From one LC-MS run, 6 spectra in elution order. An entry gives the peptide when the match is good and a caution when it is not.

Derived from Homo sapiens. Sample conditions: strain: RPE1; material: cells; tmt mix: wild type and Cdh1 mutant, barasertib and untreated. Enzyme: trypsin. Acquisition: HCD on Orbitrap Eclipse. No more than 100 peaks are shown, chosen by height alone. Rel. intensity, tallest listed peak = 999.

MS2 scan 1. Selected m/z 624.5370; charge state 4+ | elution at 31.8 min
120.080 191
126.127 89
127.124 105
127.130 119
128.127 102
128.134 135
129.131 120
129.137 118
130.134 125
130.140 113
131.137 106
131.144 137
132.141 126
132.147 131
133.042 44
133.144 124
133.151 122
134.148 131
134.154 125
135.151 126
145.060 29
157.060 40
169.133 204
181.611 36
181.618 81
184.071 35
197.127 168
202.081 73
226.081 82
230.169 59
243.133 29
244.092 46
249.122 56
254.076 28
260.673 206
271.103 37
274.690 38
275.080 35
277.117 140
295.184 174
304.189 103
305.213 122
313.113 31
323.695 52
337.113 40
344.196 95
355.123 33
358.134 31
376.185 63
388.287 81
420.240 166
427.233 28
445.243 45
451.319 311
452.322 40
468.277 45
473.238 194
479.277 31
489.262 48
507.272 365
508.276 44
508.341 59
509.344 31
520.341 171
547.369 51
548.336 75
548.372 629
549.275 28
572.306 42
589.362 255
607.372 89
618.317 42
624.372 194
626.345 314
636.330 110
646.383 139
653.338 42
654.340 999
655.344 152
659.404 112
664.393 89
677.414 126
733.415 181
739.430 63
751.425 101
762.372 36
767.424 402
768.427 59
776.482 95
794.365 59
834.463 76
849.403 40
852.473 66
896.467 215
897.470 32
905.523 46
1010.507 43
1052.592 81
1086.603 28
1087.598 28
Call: (+304.21)-DSFIENSSSNC(+57.02)TSGSS(+79.97)K(+304.21)
Match confidence: high, 98%
Also possible: -
Modifications: a TMTpro tag on the N-terminus, carbamidomethylation on C11, phosphorylation on S16 and a TMTpro tag on K17
Mass error: +0.4 ppm
Bond coverage: 10 of 16
Precursor neutral mass: 2494.119 Da
Fragment matches: 120.080 = imm. F | 126.127 = tag reporter | 127.124 = tag reporter | 127.130 = tag reporter | 128.127 = tag reporter | 128.134 = tag reporter | 129.131 = tag reporter | 129.137 = tag reporter | 130.134 = tag reporter | 130.140 = tag reporter | 131.137 = tag reporter | 131.144 = tag reporter | 132.141 = tag reporter | 132.147 = tag reporter | 133.042 = imm. C(cam) | 133.144 = tag reporter | 133.151 = tag reporter | 134.148 = tag reporter | 134.154 = tag reporter | 135.151 = tag reporter | 145.060 = internal SG | 184.071 = internal NS-H2O | 202.081 = internal NS | 226.081 = internal EN-H2O | 243.133 = internal IE | 244.092 = internal EN | 260.673 = y(2)-H3PO4²⁺ | 275.080 = internal NC(+57.02) | 304.189 = y(3)-H3PO4²⁺ | 305.213 = whole tag | 420.240 = b(1) | 451.319 = y(1) | 452.322 = y(1) 13C | 479.277 = a(2) | 489.262 = b(2)-H2O | 507.272 = b(2) | 508.276 = b(2) 13C | 520.341 = y(2)-H3PO4 | 607.372 = y(3)-H3PO4 | 618.317 = y(2) | 626.345 = a(3) | 636.330 = b(3)-H2O | 654.340 = b(3) | 655.344 = b(3) 13C | 664.393 = y(4)-H3PO4 | 739.430 = a(4) | 751.425 = y(5)-H3PO4 | 762.372 = y(4) | 767.424 = b(4) | 768.427 = b(4) 13C | 849.403 = y(5) | 852.473 = y(6)-H3PO4 | 896.467 = b(5) | 897.470 = b(5) 13C | 1010.507 = b(6)

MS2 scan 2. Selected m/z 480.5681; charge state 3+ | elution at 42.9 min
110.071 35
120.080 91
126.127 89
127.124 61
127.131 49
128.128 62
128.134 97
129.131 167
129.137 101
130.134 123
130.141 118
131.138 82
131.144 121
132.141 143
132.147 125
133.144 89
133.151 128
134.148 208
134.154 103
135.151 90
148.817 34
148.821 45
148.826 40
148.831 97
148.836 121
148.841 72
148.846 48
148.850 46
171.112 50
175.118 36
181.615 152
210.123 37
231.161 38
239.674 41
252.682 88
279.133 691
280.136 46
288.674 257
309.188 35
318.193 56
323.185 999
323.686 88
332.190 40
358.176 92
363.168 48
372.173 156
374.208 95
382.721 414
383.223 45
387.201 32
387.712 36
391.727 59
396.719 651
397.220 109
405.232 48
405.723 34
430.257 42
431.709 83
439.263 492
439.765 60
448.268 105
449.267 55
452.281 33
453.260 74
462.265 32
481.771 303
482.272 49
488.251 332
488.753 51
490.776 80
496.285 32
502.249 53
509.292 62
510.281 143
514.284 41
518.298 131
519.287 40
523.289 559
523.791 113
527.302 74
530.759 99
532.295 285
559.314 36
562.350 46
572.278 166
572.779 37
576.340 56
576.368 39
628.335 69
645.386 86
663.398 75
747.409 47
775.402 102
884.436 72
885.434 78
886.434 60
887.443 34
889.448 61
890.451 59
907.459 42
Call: (+304.21)-RDS(+79.97)FIGTPY
Match confidence: fairly high, 95%
Also possible: -
Modifications: a TMTpro tag on the N-terminus and phosphorylation on S3
Mass error: +0.4 ppm
Bond coverage: 6 of 8
Precursor neutral mass: 1438.682 Da
Cleavage: one end was not made by the enzyme
Fragment matches: 120.080 = imm. F | 126.127 = tag reporter | 127.124 = tag reporter | 127.131 = tag reporter | 128.128 = tag reporter | 128.134 = tag reporter | 129.131 = tag reporter | 129.137 = tag reporter | 130.134 = tag reporter | 130.141 = tag reporter | 131.138 = tag reporter | 131.144 = tag reporter | 132.141 = tag reporter | 132.147 = tag reporter | 133.144 = tag reporter | 133.151 = tag reporter | 134.148 = tag reporter | 134.154 = tag reporter | 135.151 = tag reporter | 171.112 = internal IG | 231.161 = b(1)²⁺ | 279.133 = y(2) | 280.136 = y(2) 13C | 288.674 = b(2)²⁺ | 323.185 = b(3)-H3PO4²⁺ | 323.686 = b(3)-H3PO4²⁺ 13C | 363.168 = b(3)-H2O²⁺ | 372.173 = b(3)²⁺ | 396.719 = b(4)-H3PO4²⁺ | 397.220 = b(4)-H3PO4²⁺ 13C | 453.260 = b(5)-H3PO4²⁺ | 502.249 = b(5)²⁺ | 530.759 = b(6)²⁺ | 532.295 = b(7)-H3PO4²⁺ | 559.314 = b(2)-NH3 | 572.278 = b(7)-H2O²⁺ | 572.779 = b(7)-H2O²⁺ 13C | 576.340 = b(2)

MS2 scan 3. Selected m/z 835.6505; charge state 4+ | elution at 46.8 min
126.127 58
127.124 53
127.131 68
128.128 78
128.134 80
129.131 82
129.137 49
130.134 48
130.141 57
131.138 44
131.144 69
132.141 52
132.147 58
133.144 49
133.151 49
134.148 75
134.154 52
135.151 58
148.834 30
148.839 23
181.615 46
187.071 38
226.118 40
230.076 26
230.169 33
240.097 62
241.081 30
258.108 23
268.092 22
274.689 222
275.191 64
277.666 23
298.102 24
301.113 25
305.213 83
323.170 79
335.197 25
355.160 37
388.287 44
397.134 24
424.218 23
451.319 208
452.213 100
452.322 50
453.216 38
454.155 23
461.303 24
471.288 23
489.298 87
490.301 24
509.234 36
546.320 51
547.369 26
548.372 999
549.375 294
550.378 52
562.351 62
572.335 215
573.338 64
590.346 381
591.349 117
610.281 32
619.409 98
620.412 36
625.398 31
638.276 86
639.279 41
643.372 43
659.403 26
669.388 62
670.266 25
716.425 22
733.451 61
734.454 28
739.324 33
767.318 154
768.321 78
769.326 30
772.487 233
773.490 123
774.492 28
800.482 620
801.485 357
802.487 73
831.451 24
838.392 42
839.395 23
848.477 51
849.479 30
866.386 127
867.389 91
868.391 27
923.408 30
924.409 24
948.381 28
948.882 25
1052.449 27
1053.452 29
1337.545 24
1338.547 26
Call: (+304.21)-PSTPIPPQEGEEVGES(+79.97)SEEQDNAPK(+304.21)
Match confidence: low, 45%
Also possible: (+304.21)-PSTPIPPQEGEEVGESS(+79.97)EEQDNAPK(+304.21) - low, 45%
Precursor neutral mass: 3338.573 Da
Fragment matches (first sequence): 126.127 = tag reporter | 127.124 = tag reporter | 127.131 = tag reporter | 128.128 = tag reporter | 128.134 = tag reporter | 129.131 = tag reporter | 129.137 = tag reporter | 130.134 = tag reporter | 130.141 = tag reporter | 131.138 = tag reporter | 131.144 = tag reporter | 132.141 = tag reporter | 132.147 = tag reporter | 133.144 = tag reporter | 133.151 = tag reporter | 134.148 = tag reporter | 134.154 = tag reporter | 135.151 = tag reporter | 187.071 = internal EG | 226.118 = internal PQ | 230.076 = internal DN | 240.097 = internal QE-H2O | 258.108 = internal QE | 274.689 = y(2)²⁺ | 275.191 = y(2)²⁺ 13C | 301.113 = internal DNA | 305.213 = whole tag | 323.170 = internal PPQ | 355.160 = internal PQE | 451.319 = y(1) | 452.213 = internal PPQE | 452.322 = y(1) 13C | 453.216 = internal PPQE 13C | 461.303 = a(2) | 471.288 = b(2)-H2O | 489.298 = b(2) | 490.301 = b(2) 13C | 509.234 = internal PPQEG | 548.372 = y(2) | 549.375 = y(2) 13C | 550.378 = y(2) 13C2 | 562.351 = a(3) | 572.335 = b(3)-H2O | 573.338 = b(3)-H2O 13C | 590.346 = b(3) | 591.349 = b(3) 13C | 619.409 = y(3) | 620.412 = y(3) 13C | 638.276 = internal PPQEGE | 639.279 = internal PPQEGE 13C | 669.388 = b(4)-H2O | 670.266 = internal PQEGEE | 716.425 = y(4)-NH3 | 733.451 = y(4) | 734.454 = y(4) 13C | 772.487 = a(5) | 773.490 = a(5) 13C | 774.492 = a(5) 13C2 | 800.482 = b(5) | 801.485 = b(5) 13C | 802.487 = b(5) 13C2 | 831.451 = y(5)-NH3 | 848.477 = y(5) | 849.479 = y(5) 13C

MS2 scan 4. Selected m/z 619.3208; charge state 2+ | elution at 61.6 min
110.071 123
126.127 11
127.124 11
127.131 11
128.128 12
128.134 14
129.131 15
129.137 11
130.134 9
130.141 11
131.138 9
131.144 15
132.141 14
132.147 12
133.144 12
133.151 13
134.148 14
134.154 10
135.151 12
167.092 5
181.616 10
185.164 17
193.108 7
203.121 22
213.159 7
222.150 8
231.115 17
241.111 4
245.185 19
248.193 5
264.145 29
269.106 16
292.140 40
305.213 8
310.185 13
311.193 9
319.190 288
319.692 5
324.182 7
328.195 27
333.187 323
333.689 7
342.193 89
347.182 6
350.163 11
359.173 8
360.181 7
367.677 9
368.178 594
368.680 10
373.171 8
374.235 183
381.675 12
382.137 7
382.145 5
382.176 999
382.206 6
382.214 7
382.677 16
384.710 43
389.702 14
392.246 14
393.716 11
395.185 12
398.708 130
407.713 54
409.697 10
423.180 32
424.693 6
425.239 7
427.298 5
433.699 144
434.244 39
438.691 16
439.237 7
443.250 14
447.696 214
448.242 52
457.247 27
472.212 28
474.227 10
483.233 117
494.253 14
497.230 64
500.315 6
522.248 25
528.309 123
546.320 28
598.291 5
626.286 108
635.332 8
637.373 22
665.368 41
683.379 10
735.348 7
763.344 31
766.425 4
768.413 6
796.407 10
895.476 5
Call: (+304.21)-S(+79.97)PGHMVIL
Match confidence: high, 98%
Also possible: -
Modifications: a TMTpro tag on the N-terminus and phosphorylation on S1
Mass error: +0.7 ppm
Bond coverage: 5 of 7
Precursor neutral mass: 1236.627 Da
Cleavage: one end was not made by the enzyme
Fragment matches: 110.071 = imm. H | 126.127 = tag reporter | 127.124 = tag reporter | 127.131 = tag reporter | 128.128 = tag reporter | 128.134 = tag reporter | 129.131 = tag reporter | 129.137 = tag reporter | 130.134 = tag reporter | 130.141 = tag reporter | 131.138 = tag reporter | 131.144 = tag reporter | 132.141 = tag reporter | 132.147 = tag reporter | 133.144 = tag reporter | 133.151 = tag reporter | 134.148 = tag reporter | 134.154 = tag reporter | 135.151 = tag reporter | 185.164 = internal VI-CO | 203.121 = internal MV-CO | 213.159 = internal VI | 231.115 = internal MV | 241.111 = internal HM-CO | 245.185 = y(2) | 269.106 = internal HM | 292.140 = internal PGH | 305.213 = whole tag | 333.187 = b(4)-H3PO4²⁺ | 333.689 = b(4)-H3PO4²⁺ 13C | 373.171 = b(4)-H2O²⁺ | 382.176 = b(4)²⁺ | 382.677 = b(4)²⁺ 13C | 398.708 = b(5)-H3PO4²⁺ | 423.180 = internal PGHM | 438.691 = b(5)-H2O²⁺ | 447.696 = b(5)²⁺ | 448.242 = b(6)-H3PO4²⁺ | 472.212 = b(1) | 497.230 = b(6)²⁺ | 522.248 = internal PGHMV | 528.309 = b(3)-H3PO4 | 598.291 = a(3) | 626.286 = b(3) | 635.332 = internal PGHMVI | 665.368 = b(4)-H3PO4 | 735.348 = a(4) | 763.344 = b(4) | 766.425 = y(7) | 796.407 = b(5)-H3PO4 | 895.476 = b(6)-H3PO4

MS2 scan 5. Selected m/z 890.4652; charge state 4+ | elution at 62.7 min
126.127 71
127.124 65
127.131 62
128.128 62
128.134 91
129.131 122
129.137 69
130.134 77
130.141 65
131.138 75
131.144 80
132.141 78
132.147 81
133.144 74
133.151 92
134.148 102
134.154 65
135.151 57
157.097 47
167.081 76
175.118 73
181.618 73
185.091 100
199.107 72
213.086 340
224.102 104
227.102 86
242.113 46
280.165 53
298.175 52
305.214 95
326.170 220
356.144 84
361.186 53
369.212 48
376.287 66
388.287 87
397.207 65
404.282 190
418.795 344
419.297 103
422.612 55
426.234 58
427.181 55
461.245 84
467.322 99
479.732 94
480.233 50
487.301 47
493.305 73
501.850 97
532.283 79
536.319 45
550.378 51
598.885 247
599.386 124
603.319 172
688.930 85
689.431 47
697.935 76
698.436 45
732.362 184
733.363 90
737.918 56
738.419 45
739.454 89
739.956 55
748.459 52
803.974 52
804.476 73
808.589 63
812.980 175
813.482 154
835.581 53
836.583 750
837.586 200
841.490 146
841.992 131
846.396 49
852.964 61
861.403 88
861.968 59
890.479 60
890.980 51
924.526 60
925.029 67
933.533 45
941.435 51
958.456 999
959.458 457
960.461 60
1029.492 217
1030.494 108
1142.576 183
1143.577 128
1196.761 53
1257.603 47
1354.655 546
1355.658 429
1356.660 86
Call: (+304.21)-VK(+304.21)PPPS(+79.97)PTTEGPSLQPDLAPEEAAGTQR
Match confidence: high, 99%
Also possible: -
Modifications: a TMTpro tag on the N-terminus, a TMTpro tag on K2 and phosphorylation on S6
Mass error: +1.5 ppm
Bond coverage: 15 of 27
Precursor neutral mass: 3557.832 Da
Fragment matches: 126.127 = tag reporter | 127.124 = tag reporter | 127.131 = tag reporter | 128.128 = tag reporter | 128.134 = tag reporter | 129.131 = tag reporter | 129.137 = tag reporter | 130.134 = tag reporter | 130.141 = tag reporter | 131.138 = tag reporter | 131.144 = tag reporter | 132.141 = tag reporter | 132.147 = tag reporter | 133.144 = tag reporter | 133.151 = tag reporter | 134.148 = tag reporter | 134.154 = tag reporter | 135.151 = tag reporter | 157.097 = internal PS-CO | 167.081 = internal PS-H2O | 175.118 = y(1) | 185.091 = internal PS | 199.107 = internal PT | 213.086 = internal PD | 224.102 = internal GPS-H2O | 227.102 = internal PE | 242.113 = internal GPS | 280.165 = internal PSL-H2O | 298.175 = internal PSL | 305.214 = whole tag | 326.170 = internal PDL | 356.144 = internal PEE | 376.287 = a(1) | 397.207 = internal PDLA | 404.282 = b(1) | 418.795 = b(2)²⁺ | 419.297 = b(2)²⁺ 13C | 426.234 = internal PSLQ | 427.181 = internal APEE | 461.245 = y(4) | 467.322 = b(3)²⁺ | 479.732 = y(9)²⁺ | 480.233 = y(9)²⁺ 13C | 532.283 = y(5) | 598.885 = b(6)-H3PO4²⁺ | 599.386 = b(6)-H3PO4²⁺ 13C | 603.319 = y(6) | 697.935 = b(8)-H3PO4²⁺ | 698.436 = b(8)-H3PO4²⁺ 13C | 732.362 = y(7) | 733.363 = y(7) 13C | 737.918 = b(8)-H2O²⁺ | 738.419 = b(8)-H2O²⁺ 13C | 748.459 = b(9)-H3PO4²⁺ | 808.589 = a(2) | 812.980 = b(10)-H3PO4²⁺ | 813.482 = b(10)-H3PO4²⁺ 13C | 836.583 = b(2) | 837.586 = b(2) 13C | 841.490 = b(11)-H3PO4²⁺ | 841.992 = b(11)-H3PO4²⁺ 13C | 852.964 = b(10)-H2O²⁺ | 861.403 = y(8) | 861.968 = b(10)²⁺ | 933.533 = b(13)-H3PO4²⁺ | 941.435 = y(9)-NH3 | 958.456 = y(9) | 959.458 = y(9) 13C | 960.461 = y(9) 13C2 | 1029.492 = y(10) | 1030.494 = y(10) 13C | 1142.576 = y(11) | 1143.577 = y(11) 13C | 1196.761 = b(6)-H3PO4 | 1257.603 = y(12) | 1354.655 = y(13) | 1355.658 = y(13) 13C | 1356.660 = y(13) 13C2

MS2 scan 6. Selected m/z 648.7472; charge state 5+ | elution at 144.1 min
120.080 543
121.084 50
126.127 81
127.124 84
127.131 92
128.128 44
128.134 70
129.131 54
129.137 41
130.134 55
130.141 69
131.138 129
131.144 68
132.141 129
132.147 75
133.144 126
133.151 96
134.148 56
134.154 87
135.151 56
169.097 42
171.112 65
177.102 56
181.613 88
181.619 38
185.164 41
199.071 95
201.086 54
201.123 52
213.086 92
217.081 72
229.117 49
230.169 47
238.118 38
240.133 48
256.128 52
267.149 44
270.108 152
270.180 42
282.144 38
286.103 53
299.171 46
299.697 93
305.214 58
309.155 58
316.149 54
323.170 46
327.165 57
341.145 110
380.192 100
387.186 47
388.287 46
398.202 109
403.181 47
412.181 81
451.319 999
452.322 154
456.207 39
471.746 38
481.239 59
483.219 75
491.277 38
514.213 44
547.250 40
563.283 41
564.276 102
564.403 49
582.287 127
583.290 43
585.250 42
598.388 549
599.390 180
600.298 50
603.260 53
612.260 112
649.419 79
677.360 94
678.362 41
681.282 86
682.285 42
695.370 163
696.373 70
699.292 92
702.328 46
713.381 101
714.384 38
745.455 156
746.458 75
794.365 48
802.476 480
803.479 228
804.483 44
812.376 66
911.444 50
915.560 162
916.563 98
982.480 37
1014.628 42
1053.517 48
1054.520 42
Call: TGPAATTLPDGAAAESLVESSEVAVIGFFK(+304.21)
Match confidence: high, 99%
Also possible: -
Modifications: a TMTpro tag on K30
Mass error: +1.9 ppm
Bond coverage: 13 of 29
Precursor neutral mass: 3238.700 Da
Fragment matches: 120.080 = imm. F | 121.084 = imm. F 13C | 126.127 = tag reporter | 127.124 = tag reporter | 127.131 = tag reporter | 128.128 = tag reporter | 128.134 = tag reporter | 129.131 = tag reporter | 129.137 = tag reporter | 130.134 = tag reporter | 130.141 = tag reporter | 131.138 = tag reporter | 131.144 = tag reporter | 132.141 = tag reporter | 132.147 = tag reporter | 133.144 = tag reporter | 133.151 = tag reporter | 134.148 = tag reporter | 134.154 = tag reporter | 135.151 = tag reporter | 169.097 = internal PA | 171.112 = internal VA | 199.071 = internal ES-H2O | 201.086 = internal AE | 201.123 = internal SL | 213.086 = internal PD | 217.081 = internal ES | 229.117 = internal VE | 238.118 = b(3)-H2O | 240.133 = internal PAA | 256.128 = b(3) | 270.108 = internal PDG | 270.180 = internal VAV | 299.171 = a(4) | 299.697 = y(2)²⁺ | 305.214 = whole tag | 309.155 = b(4)-H2O | 316.149 = internal VES | 327.165 = b(4) | 341.145 = internal PDGA | 380.192 = b(5)-H2O | 387.186 = internal SEVA | 398.202 = b(5) | 403.181 = internal VESS | 412.181 = internal PDGAA | 451.319 = y(1) | 452.322 = y(1) 13C | 481.239 = b(6)-H2O | 483.219 = internal PDGAAA | 582.287 = b(7)-H2O | 583.290 = b(7)-H2O 13C | 598.388 = y(2) | 599.390 = y(2) 13C | 600.298 = b(7) | 695.370 = b(8)-H2O | 696.373 = b(8)-H2O 13C | 713.381 = b(8) | 714.384 = b(8) 13C | 745.455 = y(3) | 746.458 = y(3) 13C | 802.476 = y(4) | 803.479 = y(4) 13C | 804.483 = y(4) 13C2 | 915.560 = y(5) | 916.563 = y(5) 13C | 982.480 = b(11) | 1014.628 = y(6) | 1053.517 = b(12) | 1054.520 = b(12) 13C